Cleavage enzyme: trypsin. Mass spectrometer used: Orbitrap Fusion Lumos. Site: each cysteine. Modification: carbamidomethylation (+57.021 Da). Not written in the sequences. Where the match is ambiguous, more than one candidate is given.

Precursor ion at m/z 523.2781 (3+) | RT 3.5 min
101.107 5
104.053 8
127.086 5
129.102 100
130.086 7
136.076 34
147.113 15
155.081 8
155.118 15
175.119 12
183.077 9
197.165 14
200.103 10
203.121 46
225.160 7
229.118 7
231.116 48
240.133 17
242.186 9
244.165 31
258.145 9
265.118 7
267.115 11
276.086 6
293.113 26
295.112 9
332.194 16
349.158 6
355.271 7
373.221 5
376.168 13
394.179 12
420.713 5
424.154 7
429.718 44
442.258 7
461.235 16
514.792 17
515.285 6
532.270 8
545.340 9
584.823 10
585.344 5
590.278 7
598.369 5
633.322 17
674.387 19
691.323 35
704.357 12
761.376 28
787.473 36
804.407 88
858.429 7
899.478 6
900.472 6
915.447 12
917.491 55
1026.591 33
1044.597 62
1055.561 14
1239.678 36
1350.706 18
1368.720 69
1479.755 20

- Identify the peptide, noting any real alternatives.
  AQEALGDREPKPTR - 99%

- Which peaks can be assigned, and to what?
  101.107 (K immonium) | 175.119 (y_1) | 183.077 (b_2-NH3) | 200.103 (b_2) | 373.221 (y_3) | 442.258 (y_7(2+)) | 584.823 (y_10(2+)) | 598.369 (y_5) | 1055.561 (y_9) | 1239.678 (y_11) | 1350.706 (y_12-H2O) | 1368.720 (y_12) | 1479.755 (y_13-NH3)

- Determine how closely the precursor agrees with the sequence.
  Theoretical m/z 523.2777; mass error +0.7 ppm.

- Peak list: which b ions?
  b2.

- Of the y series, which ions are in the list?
  y1, y3, y5, y7, y9, y10, y11 and y12.

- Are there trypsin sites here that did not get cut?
  It contains 1, located after R8.